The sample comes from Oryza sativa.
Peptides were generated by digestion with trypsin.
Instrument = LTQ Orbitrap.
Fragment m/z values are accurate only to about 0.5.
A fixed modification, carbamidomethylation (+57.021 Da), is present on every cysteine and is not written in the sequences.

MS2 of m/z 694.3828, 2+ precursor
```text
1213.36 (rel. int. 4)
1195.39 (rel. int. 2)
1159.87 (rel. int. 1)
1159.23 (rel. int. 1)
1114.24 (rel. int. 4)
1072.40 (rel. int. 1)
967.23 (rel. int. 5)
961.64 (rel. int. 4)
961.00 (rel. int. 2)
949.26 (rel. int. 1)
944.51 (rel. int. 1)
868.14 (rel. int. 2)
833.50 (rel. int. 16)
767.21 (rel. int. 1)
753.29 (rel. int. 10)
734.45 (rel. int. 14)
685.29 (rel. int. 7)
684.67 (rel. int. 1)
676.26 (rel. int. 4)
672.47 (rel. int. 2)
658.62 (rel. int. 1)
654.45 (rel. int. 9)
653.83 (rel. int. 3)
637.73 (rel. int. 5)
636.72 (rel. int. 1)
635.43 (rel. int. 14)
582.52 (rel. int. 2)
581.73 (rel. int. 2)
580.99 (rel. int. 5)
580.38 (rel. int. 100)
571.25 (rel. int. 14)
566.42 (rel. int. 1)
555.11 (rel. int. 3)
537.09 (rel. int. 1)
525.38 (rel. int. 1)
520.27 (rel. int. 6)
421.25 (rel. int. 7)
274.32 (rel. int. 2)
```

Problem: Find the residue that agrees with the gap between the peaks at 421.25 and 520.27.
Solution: Between the peaks lies a gap of 99.02, matching valine (V), for which the residue mass is 99.07.

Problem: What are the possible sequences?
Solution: {"LDPTQVVDVFVR": 0.99}

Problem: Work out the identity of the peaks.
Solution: y(2) at 274.32 | y(3) at 421.25 | y(4) at 520.27 | b(5) at 555.11 | y(10)-H2O(2+) at 571.25 | y(10)(2+) at 580.38 | y(5) at 635.43 | y(11)(2+) at 637.73 | b(6) at 654.45 | precursor-H2O(2+) at 685.29 | y(6) at 734.45 | b(7) at 753.29 | y(7) at 833.50 | y(8) at 961.64

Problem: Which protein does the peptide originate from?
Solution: Os04g0598200 protein (Os04g0598200, A0A5S6RBU0), residues 5 to 16 (other genes whose proteins hold it: 1).